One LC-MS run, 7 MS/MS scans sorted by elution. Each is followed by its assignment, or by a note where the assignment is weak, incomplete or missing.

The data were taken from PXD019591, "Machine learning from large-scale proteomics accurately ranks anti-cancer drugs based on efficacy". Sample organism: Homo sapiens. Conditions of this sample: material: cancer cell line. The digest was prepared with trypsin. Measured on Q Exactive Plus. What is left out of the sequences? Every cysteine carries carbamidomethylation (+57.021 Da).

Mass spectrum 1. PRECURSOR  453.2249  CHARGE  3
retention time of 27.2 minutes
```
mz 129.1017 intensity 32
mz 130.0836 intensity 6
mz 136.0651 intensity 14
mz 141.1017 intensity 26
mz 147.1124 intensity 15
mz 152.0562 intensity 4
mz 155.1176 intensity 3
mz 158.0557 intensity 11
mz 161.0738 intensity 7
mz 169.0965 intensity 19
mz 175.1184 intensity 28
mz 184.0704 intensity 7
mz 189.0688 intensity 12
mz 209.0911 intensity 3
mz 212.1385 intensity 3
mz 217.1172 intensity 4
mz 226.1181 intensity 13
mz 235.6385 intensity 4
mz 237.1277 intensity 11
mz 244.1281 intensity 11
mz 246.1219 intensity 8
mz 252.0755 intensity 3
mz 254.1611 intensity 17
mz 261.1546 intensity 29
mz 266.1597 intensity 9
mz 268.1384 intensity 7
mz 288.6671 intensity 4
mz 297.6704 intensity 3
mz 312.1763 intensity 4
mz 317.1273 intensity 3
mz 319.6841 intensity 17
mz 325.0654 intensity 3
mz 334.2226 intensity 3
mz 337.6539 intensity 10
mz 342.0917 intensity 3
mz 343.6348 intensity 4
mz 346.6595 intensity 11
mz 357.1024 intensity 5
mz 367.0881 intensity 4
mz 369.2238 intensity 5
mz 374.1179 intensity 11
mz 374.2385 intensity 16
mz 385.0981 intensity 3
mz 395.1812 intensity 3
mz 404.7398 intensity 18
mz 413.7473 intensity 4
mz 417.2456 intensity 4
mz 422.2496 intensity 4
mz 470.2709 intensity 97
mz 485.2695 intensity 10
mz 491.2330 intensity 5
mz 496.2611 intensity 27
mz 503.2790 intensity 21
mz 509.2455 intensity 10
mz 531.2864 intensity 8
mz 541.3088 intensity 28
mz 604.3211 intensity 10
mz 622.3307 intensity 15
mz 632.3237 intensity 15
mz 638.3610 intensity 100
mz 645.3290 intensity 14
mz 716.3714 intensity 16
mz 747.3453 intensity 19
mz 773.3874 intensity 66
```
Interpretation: KHS[+79.9663]SSLPAPRPT [toss-up] / KHSSS[+79.9663]LPAPRPT [long shot] / KHSS[+79.9663]SLPAPRPT [long shot]
The doubt is over which residue is modified.
Organism: Homo sapiens
Fragment assignments (best match): y2 (217.12), y4^2+ (235.64), b2 (266.16), y6^2+ (319.68), internal-PAPR (422.25), y4 (470.27), b5-H3PO4 (509.25), y5 (541.31), b6-H3PO4 (622.33), y6 (638.36)

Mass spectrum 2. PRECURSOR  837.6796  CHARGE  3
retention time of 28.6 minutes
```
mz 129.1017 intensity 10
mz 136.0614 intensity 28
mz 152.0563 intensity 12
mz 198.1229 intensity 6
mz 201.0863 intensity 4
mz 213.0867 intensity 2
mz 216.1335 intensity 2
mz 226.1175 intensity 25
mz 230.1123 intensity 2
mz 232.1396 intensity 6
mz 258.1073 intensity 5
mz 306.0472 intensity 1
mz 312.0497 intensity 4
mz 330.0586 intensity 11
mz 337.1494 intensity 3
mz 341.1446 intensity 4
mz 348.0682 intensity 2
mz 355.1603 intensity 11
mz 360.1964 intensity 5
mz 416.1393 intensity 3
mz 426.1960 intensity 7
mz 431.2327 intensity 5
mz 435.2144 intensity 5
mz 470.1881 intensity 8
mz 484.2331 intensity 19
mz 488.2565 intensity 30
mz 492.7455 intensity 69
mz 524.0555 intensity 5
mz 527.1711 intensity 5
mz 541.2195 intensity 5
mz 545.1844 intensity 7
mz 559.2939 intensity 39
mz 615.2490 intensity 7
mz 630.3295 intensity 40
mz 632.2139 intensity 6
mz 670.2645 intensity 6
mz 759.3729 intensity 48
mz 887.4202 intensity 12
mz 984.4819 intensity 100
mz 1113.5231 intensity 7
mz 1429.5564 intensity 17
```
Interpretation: SGSDS[+79.9663]ESKPDQEAEPQEAAGAQGR [long shot] / S[+79.9663]GSDSESKPDQEAEPQEAAGAQGR [long shot] / SGS[+79.9663]DSESKPDQEAEPQEAAGAQGR [long shot] / SGSDSES[+79.9663]KPDQEAEPQEAAGAQGR [long shot]
The doubt is over which residue is modified.
Organism: Homo sapiens
Fragment assignments (best match): internal-PQ-CO (198.12), internal-EA (201.09), internal-PD (213.09), internal-SK (216.13), internal-PQ (226.12), internal-QE-CO (230.11), y2 (232.14), internal-QE (258.11), internal-EPQ-H2O (337.15), internal-PDQ (341.14), internal-EPQ (355.16), y3 (360.20), b5-H3PO4 (416.14), internal-AEPQ (426.20), y4 (431.23), y9-H2O^2+ (435.21), internal-PDQE (470.19), y10-NH3^2+ (484.23), y5 (488.26), y10^2+ (492.75), b10-NH3^2+ (527.17), internal-PDQEA (541.22), b6-H3PO4 (545.18), y6 (559.29), b12-H3PO4^2+ (615.25), y7 (630.33), b7-H3PO4 (632.21), internal-PDQEAE (670.26), y8 (759.37), y9 (887.42), y10 (984.48), y11 (1113.52), b14-H3PO4 (1429.56)

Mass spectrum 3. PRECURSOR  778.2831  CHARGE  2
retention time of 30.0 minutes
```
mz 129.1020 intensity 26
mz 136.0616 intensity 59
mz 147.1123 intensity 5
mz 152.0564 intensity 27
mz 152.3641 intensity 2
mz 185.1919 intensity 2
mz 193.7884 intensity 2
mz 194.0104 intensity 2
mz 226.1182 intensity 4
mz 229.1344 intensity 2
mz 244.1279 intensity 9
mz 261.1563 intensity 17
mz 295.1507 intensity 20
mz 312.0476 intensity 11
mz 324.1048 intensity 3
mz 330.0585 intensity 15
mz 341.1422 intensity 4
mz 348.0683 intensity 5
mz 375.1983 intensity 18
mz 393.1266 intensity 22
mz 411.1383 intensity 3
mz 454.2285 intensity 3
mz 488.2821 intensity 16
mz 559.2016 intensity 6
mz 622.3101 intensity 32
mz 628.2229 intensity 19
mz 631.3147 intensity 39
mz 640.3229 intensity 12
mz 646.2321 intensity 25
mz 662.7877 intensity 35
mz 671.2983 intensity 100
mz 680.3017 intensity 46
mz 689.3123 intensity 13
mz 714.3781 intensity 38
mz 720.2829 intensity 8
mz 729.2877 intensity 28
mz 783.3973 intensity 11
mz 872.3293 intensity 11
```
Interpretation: S[+79.9663]RS[+79.9663]PSS[+79.9663]PELNNK [likely] / S[+79.9663]RSPS[+79.9663]S[+79.9663]PELNNK [long shot] / SRS[+79.9663]PS[+79.9663]S[+79.9663]PELNNK [long shot]
The doubt is over which residue is modified.
Organism: Homo sapiens
Fragment assignments (best match): y1-H2O (129.10), y1 (147.11), y2-NH3 (244.13), y2 (261.16), b2 (324.10), y3 (375.20), b3-H3PO4 (393.13), internal-PELN (454.23), y4 (488.28), y6 (714.38), prec-H3PO4^2+ (729.29), y7-H3PO4 (783.40)

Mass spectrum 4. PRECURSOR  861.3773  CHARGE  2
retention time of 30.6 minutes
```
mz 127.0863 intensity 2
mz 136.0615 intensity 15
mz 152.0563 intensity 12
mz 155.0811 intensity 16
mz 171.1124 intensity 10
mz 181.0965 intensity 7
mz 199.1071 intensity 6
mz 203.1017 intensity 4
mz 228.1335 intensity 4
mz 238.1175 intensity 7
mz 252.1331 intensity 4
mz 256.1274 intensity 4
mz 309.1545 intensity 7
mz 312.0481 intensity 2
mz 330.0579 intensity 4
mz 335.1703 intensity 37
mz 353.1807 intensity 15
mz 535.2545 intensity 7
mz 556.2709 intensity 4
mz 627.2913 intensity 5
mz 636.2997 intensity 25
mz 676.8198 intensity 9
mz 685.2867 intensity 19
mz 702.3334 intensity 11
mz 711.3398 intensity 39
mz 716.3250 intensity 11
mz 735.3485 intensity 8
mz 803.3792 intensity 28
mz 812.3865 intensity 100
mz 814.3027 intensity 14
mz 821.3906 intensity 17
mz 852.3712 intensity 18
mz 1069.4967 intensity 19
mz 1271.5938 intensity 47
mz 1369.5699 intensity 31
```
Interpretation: PGPTPSGTNVGSSGRS[+79.9663]PS [likely] / PGPTPSGTNVGSSGRSPS[+79.9663] [long shot]
The doubt is over which residue is modified.
Organism: Homo sapiens
Fragment assignments (best match): a2 (127.09), b2 (155.08), internal-PT-CO (171.11), internal-PT-H2O (181.10), internal-PT (199.11), y2 (203.10), internal-GPT-H2O (238.12), b3 (252.13), internal-GPT (256.13), b4-H2O (335.17), b4 (353.18), internal-PSGTNV (556.27), y14-H3PO4^2+ (636.30), y14^2+ (685.29), b16-H3PO4^2+ (711.34), y8-H3PO4 (716.33), y16-H3PO4^2+ (735.35), prec-H3PO4^2+ (812.39), y8 (814.30), prec-H2O^2+ (852.37), y14-H3PO4 (1271.59), y14 (1369.57)

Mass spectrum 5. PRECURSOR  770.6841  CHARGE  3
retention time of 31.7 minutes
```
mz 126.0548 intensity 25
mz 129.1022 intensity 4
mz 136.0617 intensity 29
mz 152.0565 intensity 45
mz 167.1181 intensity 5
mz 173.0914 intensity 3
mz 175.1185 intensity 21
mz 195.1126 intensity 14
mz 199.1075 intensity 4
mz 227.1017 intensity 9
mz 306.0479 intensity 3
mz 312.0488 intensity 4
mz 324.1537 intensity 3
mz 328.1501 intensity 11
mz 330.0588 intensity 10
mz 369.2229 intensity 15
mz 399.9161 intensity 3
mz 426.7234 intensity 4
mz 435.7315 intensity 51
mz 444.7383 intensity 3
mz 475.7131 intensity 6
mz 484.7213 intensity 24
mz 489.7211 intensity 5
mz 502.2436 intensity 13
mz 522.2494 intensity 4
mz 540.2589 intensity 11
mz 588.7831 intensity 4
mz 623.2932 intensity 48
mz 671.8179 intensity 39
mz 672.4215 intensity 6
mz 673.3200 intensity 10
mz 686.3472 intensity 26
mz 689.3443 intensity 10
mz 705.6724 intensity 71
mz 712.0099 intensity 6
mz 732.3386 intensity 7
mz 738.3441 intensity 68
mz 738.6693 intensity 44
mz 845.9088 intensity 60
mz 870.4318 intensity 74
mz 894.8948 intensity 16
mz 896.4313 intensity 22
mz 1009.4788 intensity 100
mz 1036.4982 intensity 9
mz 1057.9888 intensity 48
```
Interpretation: PPPETPSEGRQPS[+79.9663]PSPSPTER [very likely]
Mods: phosphorylation on S13; Mass error: -0.9 ppm; Organism: Homo sapiens; Residues whose order the peaks leave open: P3-T5, P6-E8, G9-Q11, P12-S13, P14-S15, P16-E20
Fragment assignments: a2 (167.12), y1 (175.12), b2 (195.11), internal-TP (199.11), internal-PE (227.10), internal-PPE (324.15), internal-PET (328.15), b5 (522.25), b11^2+ (588.78), b13-H3PO4^2+ (671.82), y6 (686.35), y13-H3PO4^2+ (689.34), y13^2+ (738.34), y16-H3PO4^2+ (845.91), y8 (870.43), y16^2+ (894.89), y17-H3PO4^2+ (896.43), y19-H3PO4^2+ (1009.48), y10-H3PO4 (1036.50)

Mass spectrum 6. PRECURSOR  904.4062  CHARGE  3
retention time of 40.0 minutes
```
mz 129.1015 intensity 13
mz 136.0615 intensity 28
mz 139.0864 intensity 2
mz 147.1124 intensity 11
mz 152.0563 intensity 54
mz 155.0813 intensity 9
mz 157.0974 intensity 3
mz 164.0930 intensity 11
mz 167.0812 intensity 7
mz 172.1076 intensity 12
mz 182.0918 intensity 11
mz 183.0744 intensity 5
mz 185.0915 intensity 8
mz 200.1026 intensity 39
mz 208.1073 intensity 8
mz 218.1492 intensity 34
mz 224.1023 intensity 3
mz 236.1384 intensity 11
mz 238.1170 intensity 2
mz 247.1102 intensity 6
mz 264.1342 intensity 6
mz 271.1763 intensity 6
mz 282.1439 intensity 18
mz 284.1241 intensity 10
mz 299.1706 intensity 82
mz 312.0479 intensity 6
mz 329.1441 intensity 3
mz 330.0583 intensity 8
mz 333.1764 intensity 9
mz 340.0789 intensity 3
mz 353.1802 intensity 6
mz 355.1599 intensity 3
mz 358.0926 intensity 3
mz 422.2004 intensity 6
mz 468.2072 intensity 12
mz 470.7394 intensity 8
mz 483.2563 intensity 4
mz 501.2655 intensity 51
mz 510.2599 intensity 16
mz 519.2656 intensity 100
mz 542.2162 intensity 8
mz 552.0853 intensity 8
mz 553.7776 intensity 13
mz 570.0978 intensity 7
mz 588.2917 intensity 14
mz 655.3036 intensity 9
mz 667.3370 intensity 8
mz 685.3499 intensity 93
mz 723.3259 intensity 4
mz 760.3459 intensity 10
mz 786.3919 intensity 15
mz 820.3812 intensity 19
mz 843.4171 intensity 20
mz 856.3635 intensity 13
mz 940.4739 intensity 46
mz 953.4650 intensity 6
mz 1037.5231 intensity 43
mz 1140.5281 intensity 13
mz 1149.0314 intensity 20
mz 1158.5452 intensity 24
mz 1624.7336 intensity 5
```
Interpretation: QAVPSGSSGSLSTSSSSS[+79.9663]PPGTPSPADAK [toss-up] / QAVPSGS[+79.9663]SGSLSTSSSSSPPGTPSPADAK [long shot] / QAVPSGSS[+79.9663]GSLSTSSSSSPPGTPSPADAK [long shot] / QAVPSGSSGSLSTSSS[+79.9663]SSPPGTPSPADAK [long shot]
The doubt is over which residue is modified.
Fragment assignments (best match): y1-H2O (129.10), y1 (147.11), internal-PG (155.08), internal-PS-CO (157.10), internal-PS-H2O (167.08), a2 (172.11), b2-H2O (182.09), b2-NH3 (183.07), internal-PS (185.09), b2 (200.10), y2 (218.15), a3 (271.18), b3-NH3 (282.14), internal-PAD (284.12), b3 (299.17), internal-PSGS (329.14), y3 (333.18), internal-PPGT (353.18), internal-PADA (355.16), internal-PSPAD (468.21), y10^2+ (470.74), b5 (483.26), y5 (501.27), y11-H2O^2+ (510.26), y11^2+ (519.27), y12-H3PO4^2+ (553.78), y6 (588.29), y7-H2O (667.34), y7 (685.35), y8 (786.39), y9 (843.42), y10 (940.47), b11-H2O (953.47), y11 (1037.52)

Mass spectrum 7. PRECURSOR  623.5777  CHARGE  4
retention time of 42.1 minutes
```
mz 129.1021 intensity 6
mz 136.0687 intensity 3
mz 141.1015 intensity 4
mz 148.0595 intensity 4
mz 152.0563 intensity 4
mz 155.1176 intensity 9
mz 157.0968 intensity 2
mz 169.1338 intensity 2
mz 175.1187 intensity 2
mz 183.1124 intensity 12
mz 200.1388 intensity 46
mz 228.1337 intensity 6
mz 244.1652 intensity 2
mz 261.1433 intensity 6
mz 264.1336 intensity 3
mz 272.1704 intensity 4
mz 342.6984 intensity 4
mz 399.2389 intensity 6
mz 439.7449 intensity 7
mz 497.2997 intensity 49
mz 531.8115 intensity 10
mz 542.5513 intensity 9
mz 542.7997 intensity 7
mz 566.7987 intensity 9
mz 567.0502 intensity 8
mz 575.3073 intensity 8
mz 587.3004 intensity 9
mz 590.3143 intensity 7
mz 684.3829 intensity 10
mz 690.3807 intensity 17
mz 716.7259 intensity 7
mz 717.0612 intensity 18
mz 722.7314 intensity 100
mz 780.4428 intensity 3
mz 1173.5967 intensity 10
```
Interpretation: NLPSSHLRPITDS[+79.9663]PVLGAQRPR [very likely]
Mods: phosphorylation on S13; Mass error: -1.6 ppm; Organism: Homo sapiens; Residues whose order the peaks leave open: N1-L2, P3-S13, P14-V15, G17-R20
Fragment assignments: y1 (175.12), a2 (200.14), b2 (228.13), y2 (272.17), y6^2+ (342.70), y7^2+ (399.24), y9^2+ (497.30), y10-H3PO4^2+ (531.81), y20^4+ (566.80), y20^4+ M+1 (567.05), y6 (684.38), y7-NH3 (780.44)